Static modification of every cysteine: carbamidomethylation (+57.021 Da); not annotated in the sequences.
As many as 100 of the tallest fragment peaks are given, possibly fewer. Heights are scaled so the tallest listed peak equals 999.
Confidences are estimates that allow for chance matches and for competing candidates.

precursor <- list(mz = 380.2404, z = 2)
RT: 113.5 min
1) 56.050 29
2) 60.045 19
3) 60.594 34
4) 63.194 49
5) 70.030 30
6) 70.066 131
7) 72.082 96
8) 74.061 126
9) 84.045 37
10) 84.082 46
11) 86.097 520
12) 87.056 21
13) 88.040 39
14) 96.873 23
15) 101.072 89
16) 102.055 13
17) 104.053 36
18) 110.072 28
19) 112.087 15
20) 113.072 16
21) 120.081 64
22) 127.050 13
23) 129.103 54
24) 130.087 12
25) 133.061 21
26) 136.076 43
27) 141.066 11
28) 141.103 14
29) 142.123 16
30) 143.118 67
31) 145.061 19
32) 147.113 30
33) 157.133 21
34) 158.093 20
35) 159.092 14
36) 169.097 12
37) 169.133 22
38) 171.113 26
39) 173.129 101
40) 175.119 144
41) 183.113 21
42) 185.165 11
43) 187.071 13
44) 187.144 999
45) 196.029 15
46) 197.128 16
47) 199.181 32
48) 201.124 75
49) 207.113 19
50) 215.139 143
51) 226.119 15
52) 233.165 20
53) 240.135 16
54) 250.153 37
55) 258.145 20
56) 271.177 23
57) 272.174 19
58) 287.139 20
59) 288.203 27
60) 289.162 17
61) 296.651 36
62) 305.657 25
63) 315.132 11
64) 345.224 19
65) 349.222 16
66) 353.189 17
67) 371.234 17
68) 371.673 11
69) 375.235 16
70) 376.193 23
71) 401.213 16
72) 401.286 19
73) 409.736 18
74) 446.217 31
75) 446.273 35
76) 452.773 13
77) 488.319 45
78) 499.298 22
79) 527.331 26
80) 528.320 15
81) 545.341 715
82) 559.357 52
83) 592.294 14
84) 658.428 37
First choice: TLGSLLR - 80%; or TIGSLLR - 20%
Observed mass: 758.466 Da
Explained peaks (top candidate): [(187.144, "a2"), (545.341, "y5"), (86.097, "imm L/I"), (175.119, "y1"), (215.139, "b2"), (74.061, "a1"), (173.129, "internal SL-CO"), (201.124, "internal SL"), (143.118, "internal LG-CO"), (488.319, "y4"), (658.428, "y6"), (288.203, "y2"), (171.113, "internal LG"), (527.331, "y5-H2O"), (271.177, "y2-NH3"), (183.113, "internal SL-H2O"), (158.093, "y1-NH3"), (258.145, "internal LGS"), (401.286, "y3"), (145.061, "internal GS"), (60.045, "imm S"), (371.234, "p-H2O^2+"), (197.128, "b2-H2O"), (240.135, "internal LGS-H2O"), (112.087, "imm R-NH3"), (528.320, "y5-NH3"), (127.050, "internal GS-H2O")]

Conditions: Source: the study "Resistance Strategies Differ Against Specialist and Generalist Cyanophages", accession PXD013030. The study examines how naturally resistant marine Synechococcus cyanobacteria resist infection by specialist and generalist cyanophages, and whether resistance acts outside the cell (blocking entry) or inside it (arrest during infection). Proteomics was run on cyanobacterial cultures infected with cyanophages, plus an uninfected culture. Sample details: organism: Synechococcus; treatment: cyanophage infection. Digest: trypsin. Instrument: Q Exactive (fragmentation by HCD).